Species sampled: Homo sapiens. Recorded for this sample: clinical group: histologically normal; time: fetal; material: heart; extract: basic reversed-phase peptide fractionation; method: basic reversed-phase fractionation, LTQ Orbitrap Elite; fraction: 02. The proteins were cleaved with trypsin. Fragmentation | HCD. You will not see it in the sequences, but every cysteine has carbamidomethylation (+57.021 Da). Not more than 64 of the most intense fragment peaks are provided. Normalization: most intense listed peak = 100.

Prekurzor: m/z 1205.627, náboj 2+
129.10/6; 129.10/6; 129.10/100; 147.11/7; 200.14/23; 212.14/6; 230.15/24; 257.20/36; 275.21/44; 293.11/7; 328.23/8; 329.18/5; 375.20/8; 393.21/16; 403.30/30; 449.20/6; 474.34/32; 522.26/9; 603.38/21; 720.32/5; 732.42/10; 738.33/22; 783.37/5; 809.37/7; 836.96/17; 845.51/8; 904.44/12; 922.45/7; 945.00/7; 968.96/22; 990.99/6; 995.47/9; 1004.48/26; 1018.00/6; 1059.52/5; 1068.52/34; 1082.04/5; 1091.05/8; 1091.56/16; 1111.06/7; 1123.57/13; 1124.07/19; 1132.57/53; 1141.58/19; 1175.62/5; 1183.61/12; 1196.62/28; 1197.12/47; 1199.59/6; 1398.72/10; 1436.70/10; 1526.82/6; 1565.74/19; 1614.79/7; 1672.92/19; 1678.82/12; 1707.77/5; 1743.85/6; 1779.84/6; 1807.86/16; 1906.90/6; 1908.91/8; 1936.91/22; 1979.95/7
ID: TKYETDAIQRTEELEEAKKK [near certain]
Modified residues: none | Monoisotopic mass: 2409.2387 Da | Intensity explained: 87%
Peak annotations:
147.11 y1
275.21 y2
403.30 y3
474.34 y4
603.38 y5
732.42 y6
845.51 y7
1672.92 y14
836.96 y14^2
945.00 y16^2
1091.05 y18^2
230.15 b2
393.21 b3
522.26 b4
738.33 b6
809.37 b7
922.45 b8
1436.70 b12
1565.74 b13
783.37 b13^2
1678.82 b14
1807.86 b15
904.44 b15^2
1936.91 b16
968.96 b16^2
1004.48 b17^2
1068.52 b18^2
1132.57 b19^2
129.10 y1-18
257.20 y2-18
1082.04 y18-18^2
212.14 b2-18
375.20 b3-18
720.32 b6-18
995.47 b17-18^2
1059.52 b18-18^2
1123.57 b19-18^2
1124.07 b19-17^2
1908.91 a16
1196.62 precursor-18^2
1197.12 precursor-17^2
200.14 int. AK
293.11 int. YE
328.23 int. AKK
329.18 int. EAK
1091.56 y18^2 M+1